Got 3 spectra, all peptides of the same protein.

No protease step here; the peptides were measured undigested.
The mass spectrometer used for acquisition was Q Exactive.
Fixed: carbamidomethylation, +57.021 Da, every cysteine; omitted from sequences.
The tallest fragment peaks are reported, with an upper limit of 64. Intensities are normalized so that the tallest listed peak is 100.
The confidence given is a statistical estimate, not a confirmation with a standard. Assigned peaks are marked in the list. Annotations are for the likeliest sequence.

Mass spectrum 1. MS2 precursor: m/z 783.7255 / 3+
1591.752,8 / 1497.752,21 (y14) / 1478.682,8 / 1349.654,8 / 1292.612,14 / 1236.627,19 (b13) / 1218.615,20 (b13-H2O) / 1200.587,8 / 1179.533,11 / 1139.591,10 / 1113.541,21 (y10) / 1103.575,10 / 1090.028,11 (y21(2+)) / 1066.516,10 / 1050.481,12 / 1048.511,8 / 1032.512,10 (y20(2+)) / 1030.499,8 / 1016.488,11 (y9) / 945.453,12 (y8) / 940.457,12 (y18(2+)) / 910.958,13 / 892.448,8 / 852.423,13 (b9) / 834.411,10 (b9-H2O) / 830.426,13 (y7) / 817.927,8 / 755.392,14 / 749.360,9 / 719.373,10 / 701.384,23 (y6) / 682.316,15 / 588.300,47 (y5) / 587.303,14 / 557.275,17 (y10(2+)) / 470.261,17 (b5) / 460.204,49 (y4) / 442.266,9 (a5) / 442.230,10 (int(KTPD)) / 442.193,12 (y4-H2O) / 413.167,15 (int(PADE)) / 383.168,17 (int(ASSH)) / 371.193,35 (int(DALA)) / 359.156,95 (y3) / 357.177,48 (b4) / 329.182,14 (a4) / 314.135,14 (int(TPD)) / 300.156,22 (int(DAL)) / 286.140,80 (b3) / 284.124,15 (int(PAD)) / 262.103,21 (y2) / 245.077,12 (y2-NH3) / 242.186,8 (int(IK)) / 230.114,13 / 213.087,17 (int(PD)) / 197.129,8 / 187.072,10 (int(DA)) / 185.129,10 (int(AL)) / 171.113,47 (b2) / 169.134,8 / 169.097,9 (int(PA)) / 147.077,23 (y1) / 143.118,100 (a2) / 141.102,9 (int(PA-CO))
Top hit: AVDALASSHPLSSPADEIKTPDQ, very high, 99%

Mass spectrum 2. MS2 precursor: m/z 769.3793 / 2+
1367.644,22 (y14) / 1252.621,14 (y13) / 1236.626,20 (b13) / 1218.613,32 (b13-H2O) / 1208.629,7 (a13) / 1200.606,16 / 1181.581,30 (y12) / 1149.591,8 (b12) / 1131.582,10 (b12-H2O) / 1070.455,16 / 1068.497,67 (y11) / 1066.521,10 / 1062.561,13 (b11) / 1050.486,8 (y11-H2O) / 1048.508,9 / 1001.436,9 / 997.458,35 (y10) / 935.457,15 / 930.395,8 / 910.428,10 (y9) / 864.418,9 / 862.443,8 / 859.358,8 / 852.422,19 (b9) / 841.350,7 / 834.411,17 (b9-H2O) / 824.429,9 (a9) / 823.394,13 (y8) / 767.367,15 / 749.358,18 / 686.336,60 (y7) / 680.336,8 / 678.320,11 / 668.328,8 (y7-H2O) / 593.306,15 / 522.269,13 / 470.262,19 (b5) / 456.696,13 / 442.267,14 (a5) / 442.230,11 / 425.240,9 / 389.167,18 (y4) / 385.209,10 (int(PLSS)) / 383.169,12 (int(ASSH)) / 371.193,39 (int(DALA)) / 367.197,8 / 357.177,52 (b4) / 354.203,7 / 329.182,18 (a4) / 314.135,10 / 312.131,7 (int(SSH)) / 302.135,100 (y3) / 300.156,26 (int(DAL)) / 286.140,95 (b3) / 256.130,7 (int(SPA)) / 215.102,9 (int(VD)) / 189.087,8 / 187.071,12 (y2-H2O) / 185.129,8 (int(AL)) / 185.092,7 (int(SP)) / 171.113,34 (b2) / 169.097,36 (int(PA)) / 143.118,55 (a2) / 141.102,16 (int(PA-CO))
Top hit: AVDALASSHPLSSPAD, very high, 99%

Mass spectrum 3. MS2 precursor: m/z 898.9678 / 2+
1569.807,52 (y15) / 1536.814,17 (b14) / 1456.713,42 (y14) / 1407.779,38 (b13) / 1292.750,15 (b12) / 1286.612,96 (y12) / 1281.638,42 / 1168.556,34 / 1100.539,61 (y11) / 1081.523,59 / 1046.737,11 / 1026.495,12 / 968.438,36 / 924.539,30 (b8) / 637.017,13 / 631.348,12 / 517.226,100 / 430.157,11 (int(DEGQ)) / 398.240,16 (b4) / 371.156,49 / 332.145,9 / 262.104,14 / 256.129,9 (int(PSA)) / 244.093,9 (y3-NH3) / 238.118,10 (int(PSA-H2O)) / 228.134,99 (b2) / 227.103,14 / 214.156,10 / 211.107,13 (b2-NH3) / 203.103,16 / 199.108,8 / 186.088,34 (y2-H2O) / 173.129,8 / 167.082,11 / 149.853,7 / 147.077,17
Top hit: VQIGIWARPSAIDEGQG, very high, 99%

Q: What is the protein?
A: Aminopeptidase N (Anpep, P97449, Mus musculus).

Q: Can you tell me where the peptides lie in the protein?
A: VQIGIWARPSAIDEGQG (297-313), AVDALASSHPLSSPAD (444-459), AVDALASSHPLSSPADEIKTPDQ (444-466).

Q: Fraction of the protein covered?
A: Covered residues: 40/966 (4%).